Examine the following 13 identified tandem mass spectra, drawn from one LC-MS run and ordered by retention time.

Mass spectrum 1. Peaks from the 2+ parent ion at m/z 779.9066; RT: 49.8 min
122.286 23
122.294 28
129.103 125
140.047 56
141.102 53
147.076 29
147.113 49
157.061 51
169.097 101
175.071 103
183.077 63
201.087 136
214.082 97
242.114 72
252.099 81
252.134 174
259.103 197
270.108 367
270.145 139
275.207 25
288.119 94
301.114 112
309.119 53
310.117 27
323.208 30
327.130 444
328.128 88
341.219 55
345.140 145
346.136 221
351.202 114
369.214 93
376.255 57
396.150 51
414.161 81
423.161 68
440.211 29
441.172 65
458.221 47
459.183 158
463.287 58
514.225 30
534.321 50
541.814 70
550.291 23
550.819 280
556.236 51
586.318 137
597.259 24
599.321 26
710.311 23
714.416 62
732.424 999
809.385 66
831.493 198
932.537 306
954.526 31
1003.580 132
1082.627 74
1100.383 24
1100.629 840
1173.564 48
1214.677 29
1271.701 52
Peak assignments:
147.113 y1 +K
275.207 y2 +K
376.255 y3 +T
463.287 y4 +S
534.321 y5 +A
732.424 y7 +PT
831.493 y8 +V
932.537 y9 +T
1003.580 y10 +A
1100.629 y11 +P
550.819 y11^2
1214.677 y12 +N
1271.701 y13 +G
201.087 b2 +(ac)-AS
288.119 b3 +S
345.140 b4 +G
459.183 b5 +N
556.236 b6 +P
129.103 y1-18
714.416 y7-18
1082.627 y11-18
541.814 y11-18^2
599.321 y12-17^2
183.077 b2-18
270.108 b3-18
327.130 b4-18
441.172 b5-18
710.311 b8-18
809.385 b9-18
141.102 internal PA-28
147.076 internal SS-28
157.061 internal SS-18
169.097 internal PA
175.071 internal SS
252.134 internal PAT-18
259.103 internal SGN
270.145 internal PAT
346.136 internal SSGN
369.214 internal PATV
458.221 internal PTAST
586.318 internal PTASTK
Proposed sequence: (ac)-ASSGNPATVPTASTKK (0.99)

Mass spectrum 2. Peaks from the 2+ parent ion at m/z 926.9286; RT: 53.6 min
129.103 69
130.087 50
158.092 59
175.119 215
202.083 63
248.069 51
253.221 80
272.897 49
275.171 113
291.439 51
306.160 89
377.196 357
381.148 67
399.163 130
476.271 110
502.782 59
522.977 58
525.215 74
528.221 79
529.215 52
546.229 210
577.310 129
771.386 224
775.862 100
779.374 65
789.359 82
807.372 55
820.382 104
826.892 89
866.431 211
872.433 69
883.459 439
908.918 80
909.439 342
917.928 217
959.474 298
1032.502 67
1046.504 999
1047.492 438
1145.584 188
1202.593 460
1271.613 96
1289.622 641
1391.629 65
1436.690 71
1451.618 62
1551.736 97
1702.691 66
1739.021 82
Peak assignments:
175.119 y1 +R
306.160 y2 +M
377.196 y3 +A
476.271 y4 +V
577.310 y5 +T
771.386 y7 +GH
872.433 y8 +T
959.474 y9 +S
1046.504 y10 +S
1145.584 y11 +V
1202.593 y12 +G
1289.622 y13 +S
1436.690 y14 +F
775.862 y16^2 +GG
202.083 b3 +SGG
807.372 b10
158.092 y1-17
1271.613 y13-18
399.163 b6-18
546.229 b7-18
789.359 b10-18
917.928 p-18^2
Proposed sequence: SGGTGGFSGVSSTGHTVAMR (0.90)

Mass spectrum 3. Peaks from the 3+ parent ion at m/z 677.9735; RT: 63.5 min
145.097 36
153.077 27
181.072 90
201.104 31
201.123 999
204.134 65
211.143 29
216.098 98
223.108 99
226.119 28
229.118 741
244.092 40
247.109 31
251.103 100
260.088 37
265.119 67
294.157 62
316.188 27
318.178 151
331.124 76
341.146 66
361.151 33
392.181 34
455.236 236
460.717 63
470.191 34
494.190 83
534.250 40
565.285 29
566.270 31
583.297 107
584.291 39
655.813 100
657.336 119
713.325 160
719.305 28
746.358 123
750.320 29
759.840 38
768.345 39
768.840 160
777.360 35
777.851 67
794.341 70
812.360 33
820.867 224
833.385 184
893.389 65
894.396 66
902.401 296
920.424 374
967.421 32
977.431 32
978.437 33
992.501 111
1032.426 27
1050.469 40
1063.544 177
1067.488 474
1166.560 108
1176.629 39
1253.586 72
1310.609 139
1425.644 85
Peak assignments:
204.134 y2 +GK
318.178 y3 +N
455.236 y4 +H
583.297 y5 +Q
746.358 y6 +Y
833.385 y7 +S
920.424 y8 +S
460.717 y8^2
1067.488 y9 +F
534.250 y9^2
1166.560 y10 +V
1253.586 y11 +S
1310.609 y12 +G
655.813 y12^2
1425.644 y13 +D
713.325 y13^2
777.360 y14^2 +Q
820.867 y15^2 +S
902.401 y16^2 +Y
229.118 b2 +VE
392.181 b3 +Y
566.270 y5-17
1050.469 y9-17
768.345 y14-18^2
768.840 y14-17^2
812.360 y15-17^2
893.389 y16-18^2
201.123 a2
216.098 internal SQ
223.108 internal YS-28
244.092 internal QD
251.103 internal YS
260.088 internal DGS
331.124 internal SQD
494.190 internal YSQD
Proposed sequence: VEYSQDGSVFSSYQHNGK (0.99)

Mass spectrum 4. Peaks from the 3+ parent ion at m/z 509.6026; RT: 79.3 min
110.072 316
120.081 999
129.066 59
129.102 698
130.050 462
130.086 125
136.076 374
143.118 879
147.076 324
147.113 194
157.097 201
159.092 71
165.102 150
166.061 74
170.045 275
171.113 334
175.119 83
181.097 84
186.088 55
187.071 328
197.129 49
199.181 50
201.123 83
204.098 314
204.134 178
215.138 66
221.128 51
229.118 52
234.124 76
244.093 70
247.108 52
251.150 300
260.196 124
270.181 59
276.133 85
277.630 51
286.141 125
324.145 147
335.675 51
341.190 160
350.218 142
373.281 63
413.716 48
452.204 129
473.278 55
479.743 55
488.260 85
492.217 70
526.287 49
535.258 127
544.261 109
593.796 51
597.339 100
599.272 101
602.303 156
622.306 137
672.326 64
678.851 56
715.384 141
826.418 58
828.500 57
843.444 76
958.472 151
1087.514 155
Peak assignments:
147.113 y1 +K
204.134 y2 +G
341.190 y3 +H
488.260 y4 +F
602.303 y5 +N
715.384 y6 +L
843.444 y7 +Q
958.472 y8 +D
479.743 y8^2
1087.514 y9 +E
544.261 y9^2
593.796 y10^2 +V
622.306 y11^2 +G
678.851 y12^2 +I
171.113 b2 +GI
129.102 y1-18
130.086 y1-17
826.418 y7-17
413.716 y7-17^2
535.258 y9-18^2
143.118 a2
157.097 internal GV
201.123 internal VE-28
229.118 internal VE
244.093 internal DQ
270.181 internal IGV
286.141 internal GVE
110.072 imm(H)
120.081 imm(F)
Proposed sequence: GIIGVEDQLNFHGK (0.99)

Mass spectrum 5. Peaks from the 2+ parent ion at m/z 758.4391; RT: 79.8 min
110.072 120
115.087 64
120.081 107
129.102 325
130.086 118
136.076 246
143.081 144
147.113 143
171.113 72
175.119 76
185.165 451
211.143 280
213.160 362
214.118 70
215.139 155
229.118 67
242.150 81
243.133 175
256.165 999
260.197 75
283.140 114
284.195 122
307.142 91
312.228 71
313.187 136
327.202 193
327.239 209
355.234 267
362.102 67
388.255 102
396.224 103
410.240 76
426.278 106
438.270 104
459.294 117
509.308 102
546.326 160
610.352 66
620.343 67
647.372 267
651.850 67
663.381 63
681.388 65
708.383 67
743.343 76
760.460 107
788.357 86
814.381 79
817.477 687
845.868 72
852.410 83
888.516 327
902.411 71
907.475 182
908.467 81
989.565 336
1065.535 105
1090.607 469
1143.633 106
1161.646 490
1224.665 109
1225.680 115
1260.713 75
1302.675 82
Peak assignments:
147.113 y1 +K
260.197 y2 +L
388.255 y3 +Q
459.294 y4 +A
546.326 y5 +S
647.372 y6 +T
760.460 y7 +I
817.477 y8 +G
888.516 y9 +A
989.565 y10 +T
1090.607 y11 +T
1161.646 y12 +A
1260.713 y13 +V
143.081 b2 +AA
256.165 b3 +L
355.234 b4 +V
129.102 y1-18
130.086 y1-17
1143.633 y12-18
509.308 b6-18
610.352 b7-18
681.388 b8-18
115.087 a2
327.239 a4
171.113 internal VA
185.165 internal LV-28
213.160 internal LV
215.139 internal IT
242.150 internal QL
284.195 internal ALV
313.187 internal AQL
Proposed sequence: AALVATTAGITSAQLK (0.99)

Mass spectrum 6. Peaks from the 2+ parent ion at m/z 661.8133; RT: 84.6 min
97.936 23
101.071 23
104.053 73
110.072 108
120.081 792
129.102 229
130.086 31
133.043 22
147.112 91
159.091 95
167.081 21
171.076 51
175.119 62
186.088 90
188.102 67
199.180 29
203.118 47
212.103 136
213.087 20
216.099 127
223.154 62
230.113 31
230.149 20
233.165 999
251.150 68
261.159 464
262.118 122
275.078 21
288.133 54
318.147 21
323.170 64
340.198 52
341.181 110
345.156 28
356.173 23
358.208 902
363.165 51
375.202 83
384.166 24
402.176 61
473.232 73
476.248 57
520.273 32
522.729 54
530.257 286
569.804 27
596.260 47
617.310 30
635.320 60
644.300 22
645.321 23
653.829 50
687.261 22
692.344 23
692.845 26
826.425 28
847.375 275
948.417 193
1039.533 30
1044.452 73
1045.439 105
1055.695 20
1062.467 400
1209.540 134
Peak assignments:
147.112 y1 +K
358.208 y3 +PN
473.232 y4 +D
530.257 y5 +G
847.375 y7 +WM
948.417 y8 +T
1209.540 y10 +FN
261.159 b2 +IF
375.202 b3 +N
476.248 b4 +T
1062.467 b9
129.102 y1-18
130.086 y1-17
340.198 y3-18
341.181 y3-17
522.729 y9-18^2
596.260 y10-18^2
1044.452 b9-18
1045.439 b9-17
233.165 a2
188.102 internal NT-28
212.103 internal PN
213.087 internal DP
216.099 internal NT
262.118 internal FN
288.133 internal TW
345.156 internal FNT-18
363.165 internal FNT
384.166 internal NTW-18
402.176 internal NTW
104.053 imm(M)
120.081 imm(F)
159.091 imm(W)
Proposed sequence: IFNTWMGDPNK (0.99)

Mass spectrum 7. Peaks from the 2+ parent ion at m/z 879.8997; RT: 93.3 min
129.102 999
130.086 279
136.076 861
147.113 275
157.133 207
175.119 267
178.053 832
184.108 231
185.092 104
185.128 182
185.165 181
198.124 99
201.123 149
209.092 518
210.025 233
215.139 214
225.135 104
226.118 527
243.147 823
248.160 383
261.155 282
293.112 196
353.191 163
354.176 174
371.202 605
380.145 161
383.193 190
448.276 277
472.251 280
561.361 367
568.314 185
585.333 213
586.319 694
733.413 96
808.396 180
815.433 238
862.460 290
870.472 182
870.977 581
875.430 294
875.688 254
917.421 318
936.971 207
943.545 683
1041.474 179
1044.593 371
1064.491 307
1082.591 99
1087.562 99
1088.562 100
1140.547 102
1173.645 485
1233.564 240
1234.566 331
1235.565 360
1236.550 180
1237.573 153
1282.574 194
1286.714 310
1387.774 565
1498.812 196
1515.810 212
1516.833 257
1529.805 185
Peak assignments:
147.113 y1 +K
261.155 y2 +N
586.319 y5 +PEV
917.421 y8 +SED
1064.491 y9 +F
185.128 b2 +AL
129.102 y1-18
130.086 y1-17
243.147 y2-18
568.314 y5-18
157.133 a2
136.076 imm(Y)
Proposed sequence: ALYESMFSEDPEVNK (0.99)

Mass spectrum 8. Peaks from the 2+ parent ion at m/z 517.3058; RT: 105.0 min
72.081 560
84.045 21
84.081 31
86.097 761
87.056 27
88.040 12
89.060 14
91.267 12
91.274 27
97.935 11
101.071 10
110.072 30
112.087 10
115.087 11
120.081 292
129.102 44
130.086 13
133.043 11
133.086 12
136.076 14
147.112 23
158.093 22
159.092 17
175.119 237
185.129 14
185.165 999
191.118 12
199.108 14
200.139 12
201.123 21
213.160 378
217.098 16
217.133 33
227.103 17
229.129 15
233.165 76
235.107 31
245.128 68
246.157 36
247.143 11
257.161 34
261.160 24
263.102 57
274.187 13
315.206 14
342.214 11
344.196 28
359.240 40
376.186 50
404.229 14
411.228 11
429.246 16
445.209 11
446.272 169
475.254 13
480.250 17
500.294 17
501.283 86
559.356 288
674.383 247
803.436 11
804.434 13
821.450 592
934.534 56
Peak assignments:
175.119 y1 +R
246.157 y2 +A
359.240 y3 +L
446.272 y4 +S
559.356 y5 +L
674.383 y6 +D
821.450 y7 +F
411.228 y7^2
934.534 y8 +L
213.160 b2 +VL
475.254 b4 +FD
158.093 y1-17
229.129 y2-17
429.246 y4-17
803.436 y7-18
342.214 b3-18
185.165 a2
185.129 internal LA
201.123 internal LS
233.165 internal LF-28
235.107 internal FD-28
261.160 internal LF
263.102 internal FD
376.186 internal LFD
72.081 imm(V)
86.097 imm(L/I)
88.040 imm(D)
112.087 imm(R-17)
120.081 imm(F)
Proposed sequence: VLFDLSLAR (0.99)

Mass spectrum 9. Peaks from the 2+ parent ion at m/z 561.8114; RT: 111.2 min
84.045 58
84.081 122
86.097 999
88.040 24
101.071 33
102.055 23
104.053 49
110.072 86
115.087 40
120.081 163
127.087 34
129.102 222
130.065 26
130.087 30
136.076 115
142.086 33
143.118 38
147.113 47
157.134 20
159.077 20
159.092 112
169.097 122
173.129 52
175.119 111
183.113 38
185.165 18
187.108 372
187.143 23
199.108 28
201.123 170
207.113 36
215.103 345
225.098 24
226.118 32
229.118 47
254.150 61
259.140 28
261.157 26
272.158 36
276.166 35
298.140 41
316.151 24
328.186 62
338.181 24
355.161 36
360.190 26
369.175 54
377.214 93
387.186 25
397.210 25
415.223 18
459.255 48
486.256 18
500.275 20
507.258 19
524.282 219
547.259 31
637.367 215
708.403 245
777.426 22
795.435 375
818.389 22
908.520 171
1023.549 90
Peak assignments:
175.119 y1 +R
276.166 y2 +T
377.214 y3 +T
524.282 y4 +F
637.367 y5 +L
708.403 y6 +A
795.435 y7 +S
908.520 y8 +L
1023.549 y9 +D
215.103 b2 +VD
328.186 b3 +L
415.223 b4 +S
486.256 b5 +A
259.140 y2-17
360.190 y3-17
507.258 y4-17
777.426 y7-18
397.210 b4-18
187.108 a2
159.077 internal SA
173.129 internal LS-28
183.113 internal LS-18
201.123 internal LS
229.118 internal DL
261.157 internal LF
298.140 internal DLS-18
316.151 internal DLS
387.186 internal DLSA
86.097 imm(L/I)
88.040 imm(D)
120.081 imm(F)
Proposed sequence: VDLSALFTTR (0.99)

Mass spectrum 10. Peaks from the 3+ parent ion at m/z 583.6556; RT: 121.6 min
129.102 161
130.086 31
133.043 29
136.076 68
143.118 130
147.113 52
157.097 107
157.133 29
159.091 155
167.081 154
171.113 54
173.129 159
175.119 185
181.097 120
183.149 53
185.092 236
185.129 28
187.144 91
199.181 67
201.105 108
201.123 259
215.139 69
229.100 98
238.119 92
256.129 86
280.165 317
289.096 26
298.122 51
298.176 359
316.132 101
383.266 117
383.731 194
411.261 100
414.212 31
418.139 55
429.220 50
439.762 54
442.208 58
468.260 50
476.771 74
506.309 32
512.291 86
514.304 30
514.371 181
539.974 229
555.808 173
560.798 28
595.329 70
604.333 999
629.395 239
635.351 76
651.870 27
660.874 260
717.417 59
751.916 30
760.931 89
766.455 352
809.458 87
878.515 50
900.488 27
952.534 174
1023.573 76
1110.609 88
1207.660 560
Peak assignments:
175.119 y1 +R
514.371 y4 +LLI
629.395 y5 +D
766.455 y6 +H
383.731 y6^2
952.534 y7 +W
476.771 y7^2
1023.573 y8 +A
512.291 y8^2
1110.609 y9 +S
555.808 y9^2
1207.660 y10 +P
604.333 y10^2
660.874 y11^2 +L
717.417 y12^2 +L
760.931 y13^2 +S
809.458 y14^2 +P
539.974 y14^3
229.100 b2 +MP
316.132 b3 +S
429.220 b4 +L
468.260 y7-17^2
595.329 y10-18^2
651.870 y11-18^2
298.122 b3-18
201.105 a2
157.097 internal PS-28
167.081 internal PS-18
173.129 internal SL-28
185.092 internal PS
201.123 internal SL
238.119 internal PSA-18
256.129 internal PSA
280.165 internal PSL-18
298.176 internal PSL
411.261 internal PSLL
442.208 internal PSAW
159.091 imm(W)
Proposed sequence: MPSLLPSAWHDLLIR (0.99)

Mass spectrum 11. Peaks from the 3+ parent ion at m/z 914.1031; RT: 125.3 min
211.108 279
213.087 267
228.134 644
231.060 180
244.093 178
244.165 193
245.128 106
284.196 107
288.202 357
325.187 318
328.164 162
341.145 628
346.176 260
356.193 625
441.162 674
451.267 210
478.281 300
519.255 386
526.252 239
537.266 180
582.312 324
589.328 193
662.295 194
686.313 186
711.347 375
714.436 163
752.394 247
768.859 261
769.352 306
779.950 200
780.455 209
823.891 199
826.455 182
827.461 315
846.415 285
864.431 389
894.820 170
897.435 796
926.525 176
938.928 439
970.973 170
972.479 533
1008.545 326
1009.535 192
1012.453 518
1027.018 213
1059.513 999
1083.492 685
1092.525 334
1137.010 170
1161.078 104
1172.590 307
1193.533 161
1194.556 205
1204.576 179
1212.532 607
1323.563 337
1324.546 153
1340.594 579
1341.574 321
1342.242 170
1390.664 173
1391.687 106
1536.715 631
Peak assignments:
288.202 y2 +LR
451.267 y3 +Y
582.312 y4 +M
711.347 y5 +E
897.435 y6 +W
1012.453 y7 +D
1083.492 y8 +A
1212.532 y9 +E
1340.594 y10 +Q
1536.715 y12 +PV
768.859 y12^2
938.928 y15^2 +PDQ
228.134 b2 +VQ
356.193 b3 +Q
519.255 b4 +Y
864.431 b7 +PFT
1204.576 b10 +PDQ
1323.563 y10-17
662.295 y10-17^2
823.891 y13-18^2
211.108 b2-17
846.415 b7-18
213.087 internal PD
244.093 internal DQ
245.128 internal PF
325.187 internal QPV
328.164 internal PFT-18
341.145 internal PDQ
346.176 internal PFT
537.266 internal PDQPV
686.313 internal PFTPDQ
Proposed sequence: VQQYPFTPDQPVQEADWEMYLR (0.90)

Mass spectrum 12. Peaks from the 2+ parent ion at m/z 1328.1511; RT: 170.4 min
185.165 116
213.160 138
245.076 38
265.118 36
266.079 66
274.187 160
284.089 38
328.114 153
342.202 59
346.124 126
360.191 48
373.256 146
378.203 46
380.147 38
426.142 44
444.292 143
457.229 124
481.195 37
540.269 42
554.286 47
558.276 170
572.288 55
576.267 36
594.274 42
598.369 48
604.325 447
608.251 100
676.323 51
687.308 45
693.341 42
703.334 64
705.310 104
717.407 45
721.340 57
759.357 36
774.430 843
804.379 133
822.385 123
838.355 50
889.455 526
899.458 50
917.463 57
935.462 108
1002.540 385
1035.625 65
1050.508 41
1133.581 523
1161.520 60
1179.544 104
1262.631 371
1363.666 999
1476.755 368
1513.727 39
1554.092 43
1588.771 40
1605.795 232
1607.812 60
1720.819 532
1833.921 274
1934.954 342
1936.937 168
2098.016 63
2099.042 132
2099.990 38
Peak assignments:
274.187 y2 +VR
373.256 y3 +V
444.292 y4 +A
604.325 y5 +C(cam)
717.407 y6 +L
774.430 y7 +G
889.455 y8 +D
1002.540 y9 +L
1133.581 y10 +M
1262.631 y11 +E
1363.666 y12 +T
1476.755 y13 +I
1605.795 y14 +E
1720.819 y15 +D
1833.921 y16 +L
917.463 y16^2
1934.954 y17 +T
2098.016 y18 +Y
213.160 b2 +LV
342.202 b3 +E
457.229 b4 +D
558.276 b5 +T
721.340 b6 +Y
822.385 b7 +T
1050.508 b9 +LD
1179.544 b10 +E
1588.771 y14-17
540.269 b5-18
703.334 b6-18
804.379 b7-18
185.165 a2
693.341 a6
245.076 internal ED
265.118 internal TY
328.114 internal EDT-18
346.124 internal EDT
360.191 internal YTL-18
378.203 internal YTL
380.147 internal DTY
481.195 internal DTYT
Proposed sequence: LVEDTYTLDEITEMLDGLC(cam)AVVR (0.99)

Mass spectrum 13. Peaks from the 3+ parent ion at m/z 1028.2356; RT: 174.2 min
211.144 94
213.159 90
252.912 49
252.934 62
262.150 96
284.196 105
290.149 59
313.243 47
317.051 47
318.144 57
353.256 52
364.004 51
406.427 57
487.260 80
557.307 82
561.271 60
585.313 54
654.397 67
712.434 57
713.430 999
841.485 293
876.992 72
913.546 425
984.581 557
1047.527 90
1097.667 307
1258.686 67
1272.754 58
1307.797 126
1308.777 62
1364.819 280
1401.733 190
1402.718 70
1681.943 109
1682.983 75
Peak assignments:
262.150 y2 +SR
713.430 y6
913.546 y8 +SL
984.581 y9 +A
1097.667 y10 +I
1307.797 y12 +PI
654.397 y12^2
1364.819 y13 +G
1681.943 y16 +PGY
876.992 y17^2 +A
213.159 b2 +LV
284.196 b3 +A
712.434 b7
841.485 b8 +E
1401.733 b13
211.144 internal PL
318.144 internal PGY
Proposed sequence: LVAAPLFELFDNAPGYGPIIASLPQLLSR (0.90)

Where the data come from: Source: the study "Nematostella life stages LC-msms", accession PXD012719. Material from Nematostella vectensis was analysed. Digest: trypsin. Instrument = Q Exactive; fragmentation = HCD.